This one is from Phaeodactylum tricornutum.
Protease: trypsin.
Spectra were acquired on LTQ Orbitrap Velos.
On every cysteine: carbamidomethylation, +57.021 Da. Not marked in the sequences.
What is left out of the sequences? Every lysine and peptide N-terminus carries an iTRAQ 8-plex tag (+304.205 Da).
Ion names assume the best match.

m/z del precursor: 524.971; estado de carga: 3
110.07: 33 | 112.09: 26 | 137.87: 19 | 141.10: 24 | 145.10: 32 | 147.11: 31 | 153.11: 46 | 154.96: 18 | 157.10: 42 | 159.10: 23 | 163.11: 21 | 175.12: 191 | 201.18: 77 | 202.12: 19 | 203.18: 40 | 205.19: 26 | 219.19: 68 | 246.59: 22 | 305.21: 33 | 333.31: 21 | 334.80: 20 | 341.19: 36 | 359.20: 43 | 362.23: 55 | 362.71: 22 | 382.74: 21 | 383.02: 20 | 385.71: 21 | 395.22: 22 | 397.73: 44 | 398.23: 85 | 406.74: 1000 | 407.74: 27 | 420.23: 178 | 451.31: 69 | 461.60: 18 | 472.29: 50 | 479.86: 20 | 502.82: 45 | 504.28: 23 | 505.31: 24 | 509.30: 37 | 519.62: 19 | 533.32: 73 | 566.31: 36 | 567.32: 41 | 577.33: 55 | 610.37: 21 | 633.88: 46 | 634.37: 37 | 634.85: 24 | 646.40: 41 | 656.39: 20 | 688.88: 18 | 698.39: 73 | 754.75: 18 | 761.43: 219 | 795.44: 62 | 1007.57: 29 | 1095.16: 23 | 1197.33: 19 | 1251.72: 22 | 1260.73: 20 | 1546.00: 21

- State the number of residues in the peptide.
  Peptide length = 11 residues.

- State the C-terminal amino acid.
  Arginine (R)

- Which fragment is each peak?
  175.12,y1 +R
359.20,y3 +PS
472.29,y4 +I
406.74,y7^2+ +PSR
577.33,y10^2+ +LLD
420.23,b1 +D
533.32,b2 +L
646.40,b3 +L
761.43,b4 +D
656.39,b9^2+
341.19,y3-H2O
610.37,y5-H2O
698.39,y6-NH3
795.44,y7-NH3
397.73,y7-H2O^2+
398.23,y7-NH3^2+
112.09,imm R-NH3
305.21,cleaved tag

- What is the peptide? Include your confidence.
  DLLDPSRIPSR
Match confidence: 99%

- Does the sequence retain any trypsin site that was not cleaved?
  Yes: after R7 (1 in all).

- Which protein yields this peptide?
  Uncharacterized protein (PHATRDRAFT_bd1699, B7S470), residues 193 to 203.

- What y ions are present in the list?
  y1, y3, y4, y7 and y10.

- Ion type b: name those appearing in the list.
  b1, b2, b3, b4 and b9.